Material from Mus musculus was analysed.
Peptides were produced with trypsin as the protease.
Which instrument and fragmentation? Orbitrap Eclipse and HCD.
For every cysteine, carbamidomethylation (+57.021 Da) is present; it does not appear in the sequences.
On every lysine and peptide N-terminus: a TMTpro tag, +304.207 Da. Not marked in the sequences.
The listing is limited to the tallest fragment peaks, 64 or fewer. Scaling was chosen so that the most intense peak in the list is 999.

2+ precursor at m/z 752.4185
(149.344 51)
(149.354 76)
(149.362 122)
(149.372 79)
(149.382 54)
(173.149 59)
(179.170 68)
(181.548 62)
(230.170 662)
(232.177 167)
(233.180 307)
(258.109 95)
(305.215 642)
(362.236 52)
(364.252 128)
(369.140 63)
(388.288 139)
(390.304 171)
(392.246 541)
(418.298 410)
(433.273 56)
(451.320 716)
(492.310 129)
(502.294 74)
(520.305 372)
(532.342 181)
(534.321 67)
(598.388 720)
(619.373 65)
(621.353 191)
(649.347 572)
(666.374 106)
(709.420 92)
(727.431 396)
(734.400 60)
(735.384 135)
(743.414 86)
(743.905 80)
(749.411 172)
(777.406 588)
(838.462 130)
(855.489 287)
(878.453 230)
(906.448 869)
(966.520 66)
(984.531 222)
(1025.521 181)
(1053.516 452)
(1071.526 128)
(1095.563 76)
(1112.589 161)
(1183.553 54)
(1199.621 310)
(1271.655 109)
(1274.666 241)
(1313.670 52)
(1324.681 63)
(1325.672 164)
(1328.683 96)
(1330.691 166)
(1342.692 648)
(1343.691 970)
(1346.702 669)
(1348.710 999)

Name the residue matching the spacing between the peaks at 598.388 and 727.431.
The observed gap, 129.043, agrees with the residue mass of glutamate (E), 129.043.

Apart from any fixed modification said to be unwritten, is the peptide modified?
No modification to report.

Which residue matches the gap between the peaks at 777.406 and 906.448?
The peaks are 129.042 apart, matching glutamate (E) with residue mass 129.043.

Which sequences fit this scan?
SQEQEFK (99%)

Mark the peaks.
258.109 internal QE
305.215 whole tag
364.252 a1
392.246 b1
451.320 y1
492.310 a2
502.294 b2-18
520.305 b2
598.388 y2
621.353 a3
649.347 b3
709.420 y3-18
727.431 y3
743.414 precursor-18^2+
743.905 precursor-17^2+
749.411 a4
777.406 b4
838.462 y4-17
855.489 y4
878.453 a5
906.448 b5
966.520 y5-18
984.531 y5
1025.521 a6
1053.516 b6
1095.563 y6-17
1112.589 y6

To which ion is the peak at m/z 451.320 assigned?
m/z 451.320 is identified as y1, representing the last residue (K), charge 1+.

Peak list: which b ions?
b1, b2, b3, b4, b5 and b6.

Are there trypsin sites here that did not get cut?
No, none.

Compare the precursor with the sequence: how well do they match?
m/z (calc) = 752.4186; error = -0.1 ppm.